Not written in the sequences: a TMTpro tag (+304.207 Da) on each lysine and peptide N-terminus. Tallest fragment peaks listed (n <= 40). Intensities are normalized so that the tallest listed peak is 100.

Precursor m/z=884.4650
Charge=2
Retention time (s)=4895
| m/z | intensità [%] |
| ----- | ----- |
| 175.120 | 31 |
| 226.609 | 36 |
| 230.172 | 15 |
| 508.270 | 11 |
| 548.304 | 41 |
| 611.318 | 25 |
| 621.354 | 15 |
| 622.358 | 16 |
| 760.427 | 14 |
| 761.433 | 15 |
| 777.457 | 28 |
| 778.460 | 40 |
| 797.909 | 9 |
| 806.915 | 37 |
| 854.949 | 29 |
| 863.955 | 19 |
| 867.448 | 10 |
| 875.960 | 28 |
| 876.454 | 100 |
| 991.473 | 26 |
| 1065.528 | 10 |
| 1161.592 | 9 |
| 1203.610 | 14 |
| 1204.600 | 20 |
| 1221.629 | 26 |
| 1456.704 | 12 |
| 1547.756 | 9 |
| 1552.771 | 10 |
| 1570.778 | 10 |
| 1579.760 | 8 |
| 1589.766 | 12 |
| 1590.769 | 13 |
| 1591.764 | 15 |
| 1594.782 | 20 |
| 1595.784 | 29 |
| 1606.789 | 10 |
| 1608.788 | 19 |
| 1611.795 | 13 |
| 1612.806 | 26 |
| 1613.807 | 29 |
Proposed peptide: GADAQEDLRWFR
Estimated confidence: fairly confident
Mods: only the fixed ones
Formula: C72[13C]7H119N21[15N]2O23
Share of listed intensity explained: 19%
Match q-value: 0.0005
Peaks accounted for: y1 (175.12), y3 (508.27), b3 (548.30), y5-NH3 (760.43), y5 (777.46), b7 (991.47), y9-NH3 (1203.61)

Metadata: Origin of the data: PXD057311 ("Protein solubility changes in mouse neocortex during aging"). This sample is of Mus musculus origin. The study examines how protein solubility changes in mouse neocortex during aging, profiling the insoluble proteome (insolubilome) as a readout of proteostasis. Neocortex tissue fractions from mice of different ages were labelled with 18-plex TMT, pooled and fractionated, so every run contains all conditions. Recorded for this sample: run type: fraction series; material: neocortex; fraction: basic pH fraction 64. Protease: trypsin. Instrument: Orbitrap Exploris 480 (fragmentation by HCD).